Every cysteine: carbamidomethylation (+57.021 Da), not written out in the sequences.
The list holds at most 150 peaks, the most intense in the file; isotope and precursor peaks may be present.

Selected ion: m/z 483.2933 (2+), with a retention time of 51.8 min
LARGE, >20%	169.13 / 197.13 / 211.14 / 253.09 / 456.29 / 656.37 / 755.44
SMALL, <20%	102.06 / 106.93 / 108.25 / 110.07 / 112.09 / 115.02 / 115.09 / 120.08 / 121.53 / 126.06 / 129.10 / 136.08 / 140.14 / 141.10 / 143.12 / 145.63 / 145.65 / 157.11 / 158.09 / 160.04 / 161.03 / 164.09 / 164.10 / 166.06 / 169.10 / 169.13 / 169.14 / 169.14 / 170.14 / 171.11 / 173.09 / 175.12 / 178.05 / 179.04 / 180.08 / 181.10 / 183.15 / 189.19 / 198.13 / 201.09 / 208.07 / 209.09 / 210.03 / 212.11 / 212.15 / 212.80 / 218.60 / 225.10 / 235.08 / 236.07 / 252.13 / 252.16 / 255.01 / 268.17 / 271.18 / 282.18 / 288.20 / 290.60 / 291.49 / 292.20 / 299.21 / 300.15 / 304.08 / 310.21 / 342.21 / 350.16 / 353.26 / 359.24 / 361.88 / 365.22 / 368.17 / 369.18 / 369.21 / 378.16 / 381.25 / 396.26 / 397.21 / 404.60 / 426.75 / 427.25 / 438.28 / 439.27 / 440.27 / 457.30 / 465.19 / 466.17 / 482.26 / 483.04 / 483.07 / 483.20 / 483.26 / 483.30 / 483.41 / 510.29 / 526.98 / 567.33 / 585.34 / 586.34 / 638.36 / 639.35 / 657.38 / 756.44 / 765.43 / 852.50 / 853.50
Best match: LPVAEPALR
Est. probability: 0.99
Other contenders: nothing close
Elemental formula: C44H76N12O12; Precursor mass error: +1.5 ppm; Matched intensity: 81%; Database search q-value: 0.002
Fragment matches: Imm-E (102.06), Imm-R-NH3 (112.09), int. PA-CO (141.10), int. VA-CO (143.12), y1-H2O (157.11), y1-NH3 (158.09), int. PA (169.10), int. PV-CO (169.13), int. PV-CO isotope (170.14), int. VA (171.11), int. AE-CO (173.09), y1 (175.12), a2 (183.15), int. PV (197.13), int. PV isotope (198.13), int. AE (201.09), b2 (211.14), b2 isotope (212.15), int. PVA (268.17), y2-NH3 (271.18), int. PAL (282.18), y2 (288.20), b3-H2O (292.20), int. VAE (300.15), b3 (310.21), y3-NH3 (342.21), a4 (353.26), y3 (359.24), int. AEPA (369.18), b4 (381.25), int. PVAE (397.21), y8 2+ (426.75), y8 2+ isotope (427.25), y4-H2O (438.28), y4-NH3 (439.27), y4-NH3 isotope (440.27), y4 (456.29), y4 isotope (457.30), b5 (510.29), y5-H2O (567.33), y5 (585.34), y5 isotope (586.34), y6-H2O (638.36), y6-NH3 (639.35), y6 (656.37), y6 isotope (657.38), y7 (755.44), y7 isotope (756.44), y8 (852.50), y8 isotope (853.50)

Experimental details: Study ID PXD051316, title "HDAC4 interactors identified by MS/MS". The sample originates from Homo sapiens. The study investigates how HDAC4 forms a complex with HDAC1/HDAC2 to deacetylate H2BK120 and support homologous recombination DNA repair, and how HDAC4 degradation contributes to senescence. For interactor discovery, GFP-tagged HDAC4 was pulled down from leiomyosarcoma cell lysates with GFP-Trap beads (V5-Trap beads as control) and the co-purified proteins were identified by LC-MS/MS. Recorded for this sample: strain: SK-LMS-1; material: cell lysate; genotype: HDAC4-GFP expression; treatment: HDAC4-GFP pull-down (GFP-Trap beads); extract: immunoprecipitate, in-gel trypsin digest; method: nano LC-MS/MS, Top20 data-dependent acquisition. Proteins were subjected to digestion with trypsin. Fragmentation = HCD.